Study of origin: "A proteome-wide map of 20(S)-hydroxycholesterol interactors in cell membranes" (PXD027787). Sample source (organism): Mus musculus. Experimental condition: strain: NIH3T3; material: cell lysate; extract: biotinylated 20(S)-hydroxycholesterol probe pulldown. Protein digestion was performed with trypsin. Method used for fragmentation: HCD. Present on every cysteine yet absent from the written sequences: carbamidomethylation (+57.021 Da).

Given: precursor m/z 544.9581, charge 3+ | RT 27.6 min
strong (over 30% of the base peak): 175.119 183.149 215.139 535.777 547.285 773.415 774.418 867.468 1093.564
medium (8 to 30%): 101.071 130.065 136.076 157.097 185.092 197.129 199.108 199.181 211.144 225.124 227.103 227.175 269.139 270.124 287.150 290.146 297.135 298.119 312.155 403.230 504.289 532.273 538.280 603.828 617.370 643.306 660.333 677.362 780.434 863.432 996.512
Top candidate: ELSPLPESYLSNKR
Chance of being right: 99%
Modifications: none; Error: +0.4 ppm; Explained intensity: 58%; Cleavages seen: 8 of 13; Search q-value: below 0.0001; Organism: Mus musculus; Stretches of unproven order: E1-P4, S11-K13
Labelled peaks: Y immonium 136.08, internal SP-CO 157.10, y_1 175.12, internal PL-CO 183.15, internal SP 185.09, internal PE-CO 199.11, internal PL 211.14, a_2 215.14, b_2-H2O 225.12, internal PE 227.10, b_3-H2O 312.16, y_4 504.29, y_9-H2O++ 538.28, y_9++ 547.29, y_10++ 603.83, y_5 617.37, y_6 780.43, y_7 867.47, y_8 996.51, y_9 1093.56